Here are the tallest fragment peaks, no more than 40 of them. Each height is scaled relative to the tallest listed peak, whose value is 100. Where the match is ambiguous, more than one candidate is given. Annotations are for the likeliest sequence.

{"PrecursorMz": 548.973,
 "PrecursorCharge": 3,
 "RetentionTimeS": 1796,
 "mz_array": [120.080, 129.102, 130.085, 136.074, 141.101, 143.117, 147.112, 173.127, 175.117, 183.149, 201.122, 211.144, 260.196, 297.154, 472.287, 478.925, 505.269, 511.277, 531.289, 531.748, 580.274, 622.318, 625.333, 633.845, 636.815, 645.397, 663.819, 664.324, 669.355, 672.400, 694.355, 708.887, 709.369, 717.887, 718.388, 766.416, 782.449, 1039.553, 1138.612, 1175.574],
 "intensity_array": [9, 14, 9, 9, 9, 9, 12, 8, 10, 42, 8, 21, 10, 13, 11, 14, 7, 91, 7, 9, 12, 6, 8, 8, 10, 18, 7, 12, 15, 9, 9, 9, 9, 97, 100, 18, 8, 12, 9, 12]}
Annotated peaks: y1-H2O+ (129.102), y1-NH3+ (130.085), y1+ (147.112), a2+ (183.149), b2+ (211.144), y2+ (260.196), internal PAQ (297.154), y13+++ (478.925), y9-H2O++ (511.277), internal PPAQVE (622.318), y11-NH3++ (625.333), y11++ (633.845), b12++ (636.815), y6+ (645.397), y12++ (669.355), y13-H2O++ (708.887), y13-NH3++ (709.369), y13++ (717.887), b7-NH3+ (718.388), y14++ (766.416), y7+ (782.449), y9+ (1039.553), y10+ (1138.612)
Assignment: LPPAQVEQHSQGILK (confidence 99%)
Calculated mass: 1643.8995 Da
Matched intensity: 78%
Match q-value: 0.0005
Stretches of unproven order: E7-Q8, S10-G12

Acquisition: The protease used was trypsin. Which instrument and fragmentation? LTQ Orbitrap Elite and HCD.